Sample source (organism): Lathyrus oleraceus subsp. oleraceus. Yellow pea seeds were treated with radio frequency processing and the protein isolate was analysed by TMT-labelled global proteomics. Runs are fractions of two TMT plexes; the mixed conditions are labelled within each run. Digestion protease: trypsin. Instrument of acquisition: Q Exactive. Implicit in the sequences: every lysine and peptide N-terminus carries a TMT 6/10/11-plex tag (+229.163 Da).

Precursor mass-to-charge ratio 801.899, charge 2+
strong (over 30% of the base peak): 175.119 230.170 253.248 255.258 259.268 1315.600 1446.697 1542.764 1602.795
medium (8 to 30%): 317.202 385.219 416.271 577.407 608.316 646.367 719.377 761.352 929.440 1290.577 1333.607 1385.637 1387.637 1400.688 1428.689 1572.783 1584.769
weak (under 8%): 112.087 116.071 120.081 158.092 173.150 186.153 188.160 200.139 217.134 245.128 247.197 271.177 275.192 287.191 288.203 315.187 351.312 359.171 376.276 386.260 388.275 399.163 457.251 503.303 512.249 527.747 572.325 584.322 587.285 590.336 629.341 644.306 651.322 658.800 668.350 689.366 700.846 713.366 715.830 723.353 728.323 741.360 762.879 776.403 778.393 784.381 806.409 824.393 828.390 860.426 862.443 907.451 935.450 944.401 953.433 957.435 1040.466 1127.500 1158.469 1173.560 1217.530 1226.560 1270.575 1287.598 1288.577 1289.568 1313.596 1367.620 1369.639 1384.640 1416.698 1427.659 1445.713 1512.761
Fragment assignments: precursor = 1602.795, intact tag = 230.170, y_1 = 175.119, b_10 = 1315.600, y_5 = 646.367, a_7 = 929.440, b_1 = 317.202, a_11 = 1400.688, b_11 = 1428.689, b_2 = 416.271, y_3-NH3 = 385.219, a_5 = 713.366, y_1-NH3 = 158.092, b_7 = 957.435, a_2 = 388.275, y_5-NH3 = 629.341, Imm-R-NH3 = 112.087, Imm-F = 120.081, y_2 = 288.203, b_5 = 741.360, a_10 = 1287.598, b_5-H2O = 723.353, y_7 = 862.443, b_3 = 503.303, b_4-H2O = 572.325, b_6 = 828.390, y_2-NH3 = 271.177, b_4 = 590.336
Potential peptides:
- SVSSESEPFNLR, carrying a sodium ion in place of a proton (+21.982 Da) at an undetermined site [90%]
Precursor neutral mass: 1601.783 Da